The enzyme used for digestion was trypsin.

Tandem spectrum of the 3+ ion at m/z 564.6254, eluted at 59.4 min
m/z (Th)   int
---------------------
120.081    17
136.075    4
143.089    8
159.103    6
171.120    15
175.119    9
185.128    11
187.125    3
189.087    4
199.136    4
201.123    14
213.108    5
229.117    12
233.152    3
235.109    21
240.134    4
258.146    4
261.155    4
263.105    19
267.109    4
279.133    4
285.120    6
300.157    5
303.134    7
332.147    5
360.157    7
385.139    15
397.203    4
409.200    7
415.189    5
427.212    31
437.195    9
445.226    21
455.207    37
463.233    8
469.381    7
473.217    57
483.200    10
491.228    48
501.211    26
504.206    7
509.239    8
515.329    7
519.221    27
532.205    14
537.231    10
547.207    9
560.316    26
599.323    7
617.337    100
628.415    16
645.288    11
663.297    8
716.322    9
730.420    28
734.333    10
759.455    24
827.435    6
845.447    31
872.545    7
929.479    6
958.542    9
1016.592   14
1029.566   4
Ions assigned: 120.081 [immonium F], 175.119 [y1], 300.157 [internal-ALD], 385.139 [b4-18], 532.205 [b5-18], 560.316 [y5], 599.323 [y6-18], 617.337 [y6], 645.288 [b6-18], 663.297 [b6], 716.322 [b7-18], 730.420 [y7], 734.333 [b7], 827.435 [y8-18], 845.447 [y8], 1029.566 [y10]
Sequence: ETGDFLALDLGGTNLR, 90%
Calculated monoisotopic mass: 1690.8526 Da; Error: +1.0 ppm; Share of listed intensity explained: 34%; Cleavages seen: 7 of 15; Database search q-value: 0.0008; Measured neutral mass: 1690.854 Da
Probable co-eluting peptide: LGSLMLNILR, 2+, precursor 565.34. Ions: 258.146 [b3], 515.329 [y4], 628.415 [y5], 759.455 [y6], 1016.592 [y9]